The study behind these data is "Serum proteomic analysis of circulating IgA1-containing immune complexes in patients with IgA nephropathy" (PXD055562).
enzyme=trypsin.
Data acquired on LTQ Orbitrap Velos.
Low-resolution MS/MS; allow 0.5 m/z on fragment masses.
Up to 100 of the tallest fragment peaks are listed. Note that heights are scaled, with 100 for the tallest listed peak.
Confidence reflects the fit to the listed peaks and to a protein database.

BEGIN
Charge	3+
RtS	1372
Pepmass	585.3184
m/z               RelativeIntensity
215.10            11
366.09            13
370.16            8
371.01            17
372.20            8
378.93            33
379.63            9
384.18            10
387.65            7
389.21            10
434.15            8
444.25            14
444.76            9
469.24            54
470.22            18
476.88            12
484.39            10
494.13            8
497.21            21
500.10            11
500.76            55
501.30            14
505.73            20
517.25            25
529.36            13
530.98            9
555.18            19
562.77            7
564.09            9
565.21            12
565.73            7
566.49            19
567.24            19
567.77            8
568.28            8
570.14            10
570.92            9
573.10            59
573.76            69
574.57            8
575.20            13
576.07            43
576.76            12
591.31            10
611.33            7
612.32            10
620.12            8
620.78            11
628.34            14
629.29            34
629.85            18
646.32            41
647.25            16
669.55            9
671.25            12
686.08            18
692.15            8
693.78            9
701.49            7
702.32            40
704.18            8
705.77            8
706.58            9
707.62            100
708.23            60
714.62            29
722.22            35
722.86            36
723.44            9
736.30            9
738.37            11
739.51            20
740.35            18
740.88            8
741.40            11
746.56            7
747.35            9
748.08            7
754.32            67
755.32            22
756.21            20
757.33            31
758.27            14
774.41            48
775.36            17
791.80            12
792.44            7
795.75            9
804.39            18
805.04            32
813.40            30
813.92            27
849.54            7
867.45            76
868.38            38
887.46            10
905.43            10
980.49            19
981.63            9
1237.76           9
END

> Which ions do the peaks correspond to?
{"y3+": 389.21, "y4+": 517.25, "y5+": 646.32, "y6+": 774.41, "y6++": 387.65, "y7+": 887.46, "y7++": 444.25, "y8++": 500.76, "y9++": 565.21, "y10++": 629.29, "y11++": 686.08, "y12++": 714.62, "b5+": 384.18, "b6+": 497.21, "b8+": 754.32, "b9+": 867.45, "b9++": 434.15, "b10+": 980.49, "b14++": 747.35, "b15++": 804.39, "y5-H2O+": 628.34, "b5-H2O+": 366.09, "b8-H2O+": 736.30, "b14-H2O++": 738.37, "a6+": 469.24, "y5+ iso1": 647.25, "b8+ iso1": 755.32, "y6+ iso1": 775.36, "b9+ iso1": 868.38, "b10+ iso1": 981.63}

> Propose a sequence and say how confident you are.
(-17.03)-QGASGIKEIIQEKQNK (confident)

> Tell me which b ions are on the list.
b5, b6, b8, b9, b10, b14 and b15.

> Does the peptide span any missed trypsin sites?
No cut occurred after K7 and K13, so the count is 2.